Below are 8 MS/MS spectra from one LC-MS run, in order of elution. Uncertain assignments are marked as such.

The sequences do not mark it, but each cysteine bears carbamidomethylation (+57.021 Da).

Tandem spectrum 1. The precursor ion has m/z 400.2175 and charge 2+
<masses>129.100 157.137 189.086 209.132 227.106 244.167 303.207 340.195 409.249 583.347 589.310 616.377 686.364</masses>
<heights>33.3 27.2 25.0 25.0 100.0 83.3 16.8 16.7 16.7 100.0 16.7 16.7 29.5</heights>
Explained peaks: -
Peptide candidates: unidentified

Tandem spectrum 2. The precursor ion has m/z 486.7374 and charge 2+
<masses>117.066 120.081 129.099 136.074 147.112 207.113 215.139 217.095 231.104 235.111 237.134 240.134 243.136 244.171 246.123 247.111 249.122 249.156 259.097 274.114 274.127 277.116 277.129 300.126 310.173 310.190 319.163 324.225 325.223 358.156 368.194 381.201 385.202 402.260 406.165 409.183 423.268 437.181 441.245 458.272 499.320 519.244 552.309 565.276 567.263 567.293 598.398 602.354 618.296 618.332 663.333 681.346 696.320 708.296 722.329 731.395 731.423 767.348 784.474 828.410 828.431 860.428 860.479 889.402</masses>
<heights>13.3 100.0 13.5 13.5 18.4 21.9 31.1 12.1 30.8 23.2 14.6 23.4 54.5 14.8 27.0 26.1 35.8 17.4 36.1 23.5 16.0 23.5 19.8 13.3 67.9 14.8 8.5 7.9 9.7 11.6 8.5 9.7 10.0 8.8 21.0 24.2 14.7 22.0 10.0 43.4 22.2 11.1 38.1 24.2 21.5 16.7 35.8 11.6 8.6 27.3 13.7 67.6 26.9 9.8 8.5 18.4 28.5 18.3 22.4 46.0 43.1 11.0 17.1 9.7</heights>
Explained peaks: a2+ = 117.066 | Imm-F = 120.081 | Imm-Y = 136.074 | y1+ = 147.112 | b3-H2O+ = 274.114 | y2+ = 310.173 | y3+ = 423.268 | int. FEEI = 519.244 | y4+ = 552.309 | y5-H2O+ = 663.333 | y5+ = 681.346 | y6+ = 828.410
Peptide candidates:
* GSFEEIYK, high, 95%
Chemical formula: C45H65N9O15
Cleavages seen: 6 of 7
Protein: Ras-related protein R-Ras2 (Rras2, P62071)
Protein positions: 99-106
Order not fixed by the main ion series: G1-S2

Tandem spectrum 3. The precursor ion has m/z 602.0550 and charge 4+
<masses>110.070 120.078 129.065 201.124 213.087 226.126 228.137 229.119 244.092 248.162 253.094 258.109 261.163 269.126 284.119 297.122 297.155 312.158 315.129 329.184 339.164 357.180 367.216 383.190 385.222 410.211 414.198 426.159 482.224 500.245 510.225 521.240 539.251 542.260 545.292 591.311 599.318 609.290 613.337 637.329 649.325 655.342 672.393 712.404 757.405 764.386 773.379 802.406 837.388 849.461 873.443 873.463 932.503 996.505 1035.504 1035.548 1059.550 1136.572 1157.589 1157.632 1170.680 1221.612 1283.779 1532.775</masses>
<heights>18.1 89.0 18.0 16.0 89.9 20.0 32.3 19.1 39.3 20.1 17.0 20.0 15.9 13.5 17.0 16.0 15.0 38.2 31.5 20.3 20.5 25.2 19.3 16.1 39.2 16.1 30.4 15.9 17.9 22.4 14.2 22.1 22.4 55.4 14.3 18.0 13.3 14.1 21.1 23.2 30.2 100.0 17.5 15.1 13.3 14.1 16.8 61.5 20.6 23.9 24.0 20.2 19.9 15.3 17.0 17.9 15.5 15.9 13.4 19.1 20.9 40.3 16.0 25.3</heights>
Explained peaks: Imm-H = 110.070 | Imm-F = 120.078 | int. GA = 129.065 | int. EV-CO = 201.124 | int. PD = 213.087 | int. VQ = 228.137 | int. EV = 229.119 | y2+ = 248.162 | int. DH = 253.094 | int. GAE = 258.109 | int. IF = 261.163 | b4-H2O+ = 297.122 | int. PDV = 312.158 | b4+ = 315.129 | int. EVQ = 357.180 | y3+ = 385.222 | b5+ = 414.198 | y4+ = 500.245 | b6+ = 542.260 | y5+ = 613.337 | b7-H2O+ = 637.329 | b7+ = 655.342 | y6+ = 712.404 | y20+++ = 764.386 | b8+ = 802.406 | y7+ = 849.461 | b9+ = 873.443 | y8-CH4SO+ = 932.503 | y8+ = 996.505 | y10+ = 1221.612 | y13+ = 1532.775
Peptide candidates:
* GGAEVQIFAPDVPQM[Oxidation]HVIDHTK, very high, 98%
Chemical formula: C106H165N29O33S
Cleavages seen: 15 of 21
Order not fixed by the main ion series: A3-E4, P10-V12, P13-Q14, T21-K22

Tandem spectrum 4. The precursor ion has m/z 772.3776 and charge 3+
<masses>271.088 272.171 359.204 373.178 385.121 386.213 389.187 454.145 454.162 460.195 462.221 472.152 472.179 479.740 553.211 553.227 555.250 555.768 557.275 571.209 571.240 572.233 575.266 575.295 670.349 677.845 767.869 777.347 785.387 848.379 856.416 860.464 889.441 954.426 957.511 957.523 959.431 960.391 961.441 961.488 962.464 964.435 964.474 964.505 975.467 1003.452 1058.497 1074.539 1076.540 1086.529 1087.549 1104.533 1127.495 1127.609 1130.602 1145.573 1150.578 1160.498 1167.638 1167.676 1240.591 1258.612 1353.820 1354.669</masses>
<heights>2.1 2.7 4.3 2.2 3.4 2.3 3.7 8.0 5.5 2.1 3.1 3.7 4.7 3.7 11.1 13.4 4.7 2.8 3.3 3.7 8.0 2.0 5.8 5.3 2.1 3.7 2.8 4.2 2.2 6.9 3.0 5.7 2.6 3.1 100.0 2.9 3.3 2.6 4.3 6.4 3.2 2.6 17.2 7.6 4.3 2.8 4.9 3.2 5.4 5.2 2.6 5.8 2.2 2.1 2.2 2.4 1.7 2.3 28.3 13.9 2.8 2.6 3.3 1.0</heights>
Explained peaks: y2+ = 272.171 | y3+ = 359.204 | y5-H2O+ = 557.275 | b11++ = 677.845 | y7+ = 777.347 | y8+ = 848.379 | y9+ = 961.441 | b8+ = 1003.452 | y10+ = 1074.539 | b9+ = 1104.533 | b11+ = 1354.669
Peptide candidates:
* CEDRPVVFTHLLASDSESPR, high, 90%
Chemical formula: C98H155N29O34S
Cleavages seen: 8 of 19
Protein: UPF0598 protein C8orf82 homolog (Q8VE95)
Protein positions: 109-128
Order not fixed by the main ion series: C1-F8, S14-E17, P19-R20

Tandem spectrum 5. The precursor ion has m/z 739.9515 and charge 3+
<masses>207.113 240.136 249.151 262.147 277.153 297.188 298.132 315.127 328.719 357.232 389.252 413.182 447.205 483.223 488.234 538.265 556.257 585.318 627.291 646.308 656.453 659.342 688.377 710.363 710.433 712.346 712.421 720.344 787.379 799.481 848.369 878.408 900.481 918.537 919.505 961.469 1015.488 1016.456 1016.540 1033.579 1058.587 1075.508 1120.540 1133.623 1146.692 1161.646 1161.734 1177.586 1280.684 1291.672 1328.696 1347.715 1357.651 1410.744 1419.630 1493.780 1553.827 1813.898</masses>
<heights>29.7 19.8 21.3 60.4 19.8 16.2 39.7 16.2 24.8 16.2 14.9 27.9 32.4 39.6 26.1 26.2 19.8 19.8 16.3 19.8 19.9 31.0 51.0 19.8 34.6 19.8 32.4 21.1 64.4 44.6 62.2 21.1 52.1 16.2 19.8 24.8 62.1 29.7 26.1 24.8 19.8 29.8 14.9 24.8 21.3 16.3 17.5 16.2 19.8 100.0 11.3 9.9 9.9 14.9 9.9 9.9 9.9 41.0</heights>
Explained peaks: -
Peptide candidates: none found

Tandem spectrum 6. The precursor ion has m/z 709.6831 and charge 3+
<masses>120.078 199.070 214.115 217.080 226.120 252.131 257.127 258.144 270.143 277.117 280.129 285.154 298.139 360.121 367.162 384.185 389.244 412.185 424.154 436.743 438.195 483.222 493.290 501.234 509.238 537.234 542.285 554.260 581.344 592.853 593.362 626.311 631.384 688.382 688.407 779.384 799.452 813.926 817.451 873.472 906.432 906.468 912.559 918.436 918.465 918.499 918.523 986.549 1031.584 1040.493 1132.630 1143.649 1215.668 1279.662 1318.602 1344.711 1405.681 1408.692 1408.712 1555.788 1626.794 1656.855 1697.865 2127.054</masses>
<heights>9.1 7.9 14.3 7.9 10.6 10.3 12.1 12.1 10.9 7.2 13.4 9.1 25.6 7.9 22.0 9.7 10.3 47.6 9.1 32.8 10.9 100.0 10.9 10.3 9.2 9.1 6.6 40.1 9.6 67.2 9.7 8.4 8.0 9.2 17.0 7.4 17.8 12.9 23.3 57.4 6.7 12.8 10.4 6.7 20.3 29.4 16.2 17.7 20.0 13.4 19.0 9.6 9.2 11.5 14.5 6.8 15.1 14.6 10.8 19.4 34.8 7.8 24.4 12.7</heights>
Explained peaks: b2-H2O+ = 199.070 | b2+ = 217.080 | int. NAA = 257.127 | y2-H2O+ = 258.144 | b3-H2O+ = 298.139 | y3+ = 389.244 | b4-H2O+ = 412.185 | b5-H2O+ = 483.222 | b5+ = 501.234 | b6-H2O+ = 554.260 | y5+ = 631.384 | y6+ = 688.407 | y7-H2O+ = 799.452 | y14++ = 813.926 | y7+ = 817.451 | y16++ = 906.468 | y8+ = 918.499 | y9+ = 1031.584 | y10+ = 1132.630 | y11-CH4SO+ = 1215.668 | y11+ = 1279.662 | y12-CH4SO+ = 1344.711 | y12+ = 1408.692 | y13+ = 1555.788 | y14+ = 1626.794 | y15+ = 1697.865 | precursor+ = 2127.054
Peptide candidates:
* ESVNAAFEM[Oxidation]TLTEGNKLEK, very high, 99%
Chemical formula: C90H147N23O34S
Cleavages seen: 14 of 18
Protein: Enoyl-CoA hydratase, mitochondrial (Echs1, Q8BH95)
Protein positions: 242-260
Order not fixed by the main ion series: E1-S2, N15-K16, L17-K19

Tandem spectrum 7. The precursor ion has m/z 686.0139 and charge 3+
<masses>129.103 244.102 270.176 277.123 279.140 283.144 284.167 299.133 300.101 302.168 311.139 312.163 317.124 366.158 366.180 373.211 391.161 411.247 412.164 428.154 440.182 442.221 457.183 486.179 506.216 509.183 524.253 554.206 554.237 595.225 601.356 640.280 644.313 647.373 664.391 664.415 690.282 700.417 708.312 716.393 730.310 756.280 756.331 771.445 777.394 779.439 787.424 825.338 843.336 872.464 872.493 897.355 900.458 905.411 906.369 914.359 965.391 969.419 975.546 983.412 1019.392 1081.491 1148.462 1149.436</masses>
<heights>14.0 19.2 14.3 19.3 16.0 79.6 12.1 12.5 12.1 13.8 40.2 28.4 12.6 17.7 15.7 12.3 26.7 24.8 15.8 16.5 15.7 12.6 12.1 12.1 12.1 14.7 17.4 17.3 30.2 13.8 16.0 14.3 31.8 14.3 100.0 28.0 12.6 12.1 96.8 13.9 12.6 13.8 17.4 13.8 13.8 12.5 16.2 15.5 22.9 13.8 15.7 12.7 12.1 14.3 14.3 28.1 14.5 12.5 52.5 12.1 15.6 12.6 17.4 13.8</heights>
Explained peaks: a2+ = 129.103 | b3+ = 270.176 | y5++ = 284.167 | y3+ = 411.247 | y6-NH3+ = 647.373 | y6+ = 664.391 | y9+ = 975.546 | b10+ = 1081.491
Peptide candidates:
* GVLSDFM[Oxidation]TDVPVDPGVVHR, high, 90%
Chemical formula: C90H142N24O29S
Cleavages seen: 5 of 18
Protein: Tumor protein D54 (Tpd52l2, Q9CYZ2)
Protein positions: 16-34
Order not fixed by the main ion series: G1-L3, S4-V10, P11-D13, G15-V16, V17-R19

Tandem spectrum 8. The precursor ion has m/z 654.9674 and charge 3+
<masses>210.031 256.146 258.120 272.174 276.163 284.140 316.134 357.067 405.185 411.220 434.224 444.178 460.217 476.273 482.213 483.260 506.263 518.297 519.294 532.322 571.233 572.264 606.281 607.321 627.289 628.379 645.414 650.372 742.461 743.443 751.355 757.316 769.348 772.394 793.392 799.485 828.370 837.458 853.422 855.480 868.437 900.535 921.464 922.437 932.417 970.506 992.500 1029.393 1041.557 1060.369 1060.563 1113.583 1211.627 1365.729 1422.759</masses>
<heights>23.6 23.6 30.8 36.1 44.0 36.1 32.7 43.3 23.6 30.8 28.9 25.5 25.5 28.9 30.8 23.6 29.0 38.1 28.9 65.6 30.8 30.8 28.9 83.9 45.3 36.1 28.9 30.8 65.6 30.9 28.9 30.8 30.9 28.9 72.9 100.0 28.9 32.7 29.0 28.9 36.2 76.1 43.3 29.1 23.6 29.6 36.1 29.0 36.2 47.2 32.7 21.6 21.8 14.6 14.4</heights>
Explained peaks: y4+ = 476.273 | y5+ = 607.321 | b5+ = 627.289 | y6+ = 793.392 | y7+ = 921.464 | y15++ = 932.417 | y8+ = 992.500
Peptide candidates:
* VDPWESEQAQWMETVK, high, 90%
Chemical formula: C87H127N21O29S
Cleavages seen: 7 of 15
Protein: Nicotinamide/nicotinic acid mononucleotide adenylyltransferase 3 (Nmnat3, Q99JR6)
Protein positions: 80-95
Order not fixed by the main ion series: D2-E5, S6-Q8, E13-K16

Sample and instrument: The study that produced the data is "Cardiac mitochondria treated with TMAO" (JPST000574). Sample origin: Mus musculus. The study asks whether trimethylamine N-oxide (TMAO), elevated when brown adipose tissue fails in heart failure, impairs cardiac mitochondria. Cardiac mitochondrial fractions from wild-type mice infused with TMAO or PBS were separated by SDS-PAGE; each lane was cut into 7 gel sections and each section digested and injected in duplicate. Recorded for this sample: run type: fraction series; material: cardiac mitochondria; extract: SDS-PAGE in-gel tryptic digest. enzyme=trypsin. Mass spectrometer used: TripleTOF 5600.